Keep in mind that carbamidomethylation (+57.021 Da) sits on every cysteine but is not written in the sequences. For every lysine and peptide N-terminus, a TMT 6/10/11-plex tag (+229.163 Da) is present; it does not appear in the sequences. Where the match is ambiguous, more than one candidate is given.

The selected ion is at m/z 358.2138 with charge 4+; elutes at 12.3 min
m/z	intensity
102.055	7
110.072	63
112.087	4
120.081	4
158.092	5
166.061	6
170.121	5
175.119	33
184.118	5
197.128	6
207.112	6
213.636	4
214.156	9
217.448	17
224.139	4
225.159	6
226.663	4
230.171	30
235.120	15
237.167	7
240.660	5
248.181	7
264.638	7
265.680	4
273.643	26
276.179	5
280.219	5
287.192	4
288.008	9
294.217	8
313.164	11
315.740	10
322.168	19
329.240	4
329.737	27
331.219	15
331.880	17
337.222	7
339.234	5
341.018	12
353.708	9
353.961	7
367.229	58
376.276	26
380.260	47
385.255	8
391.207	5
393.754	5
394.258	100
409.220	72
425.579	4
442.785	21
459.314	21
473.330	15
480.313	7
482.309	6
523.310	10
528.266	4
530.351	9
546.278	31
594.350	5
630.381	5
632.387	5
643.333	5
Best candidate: KAEPHSFR, almost certain
Mods: only the fixed ones
Chemical formula: C59[13C]8H106N16[15N]2O16
Calculated monoisotopic mass: 1428.8243 Da
Explained intensity: 56%
Observed mass: 1428.826 Da
Assignments:
102.055	7	imm(E)
110.072	63	imm(H)
112.087	4	imm(R-NH3)
120.081	4	imm(F)
158.092	5	y1-NH3
166.061	6	none
170.121	5	none
175.119	33	y1
184.118	5	none
197.128	6	none
207.112	6	none
213.636	4	none
214.156	9	none
217.448	17	none
224.139	4	none
225.159	6	none
226.663	4	none
230.171	30	tag ion
235.120	15	int. PH
237.167	7	none
240.660	5	none
248.181	7	none
264.638	7	y4-H2O²⁺
265.680	4	none
273.643	26	y4²⁺
276.179	5	none
280.219	5	none
287.192	4	none
288.008	9	none
294.217	8	b1²⁺
313.164	11	y5-H2O²⁺
315.740	10	none
322.168	19	y5²⁺
329.240	4	none
329.737	27	b2²⁺
331.219	15	none
331.880	17	none
337.222	7	none
339.234	5	none
341.018	12	none
353.708	9	parent-H2O⁴⁺
353.961	7	parent-NH3⁴⁺
367.229	58	none
376.276	26	none
380.260	47	none
385.255	8	b3-H2O²⁺
391.207	5	y3-H2O
393.754	5	none
394.258	100	b3²⁺
409.220	72	y3
425.579	4	none
442.785	21	b4²⁺
459.314	21	none
473.330	15	none
480.313	7	none
482.309	6	none
523.310	10	none
528.266	4	y4-H2O
530.351	9	none
546.278	31	y4
594.350	5	none
630.381	5	none
632.387	5	none
643.333	5	y5

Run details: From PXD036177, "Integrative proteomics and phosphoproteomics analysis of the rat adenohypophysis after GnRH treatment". The sample originates from Rattus norvegicus. Recorded for this sample: material: adenohypophysis; multiplexed conditions: negative control and GnRH (gonadorelin) treated. Proteins were digested with trypsin. Fragmentation by HCD; spectra measured on Q Exactive HF.